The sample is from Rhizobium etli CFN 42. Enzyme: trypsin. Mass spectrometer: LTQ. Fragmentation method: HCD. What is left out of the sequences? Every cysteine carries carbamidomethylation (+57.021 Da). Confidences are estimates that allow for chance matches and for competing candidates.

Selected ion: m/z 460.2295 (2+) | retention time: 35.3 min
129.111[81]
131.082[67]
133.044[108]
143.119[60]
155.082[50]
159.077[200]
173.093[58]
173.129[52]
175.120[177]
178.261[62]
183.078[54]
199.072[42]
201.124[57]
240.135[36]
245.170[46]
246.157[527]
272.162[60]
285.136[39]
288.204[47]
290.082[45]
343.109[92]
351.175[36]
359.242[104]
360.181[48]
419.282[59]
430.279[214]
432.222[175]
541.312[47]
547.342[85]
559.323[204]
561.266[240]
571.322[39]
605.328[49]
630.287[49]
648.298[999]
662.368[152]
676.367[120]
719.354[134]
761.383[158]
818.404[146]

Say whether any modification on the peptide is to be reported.
No, nothing to report.

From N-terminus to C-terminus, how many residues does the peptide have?
A total of 9 residues.

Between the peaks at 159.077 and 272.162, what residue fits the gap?
The gap equals 113.085 and corresponds to leucine or isoleucine (L/I), which has a residue mass of 113.084.

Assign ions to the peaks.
[(175.120, "y1 +R"), (246.157, "y2 +A"), (432.222, "y4 +AD"), (561.266, "y5 +E"), (648.298, "y6 +S"), (761.383, "y7 +L"), (818.404, "y8 +G"), (159.077, "b2 +TG"), (272.162, "b3 +L"), (630.287, "y6-H2O"), (131.082, "a2"), (173.129, "LS-CO internal"), (201.124, "LS internal")]

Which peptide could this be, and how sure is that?
1) TGLSEADAR	0.99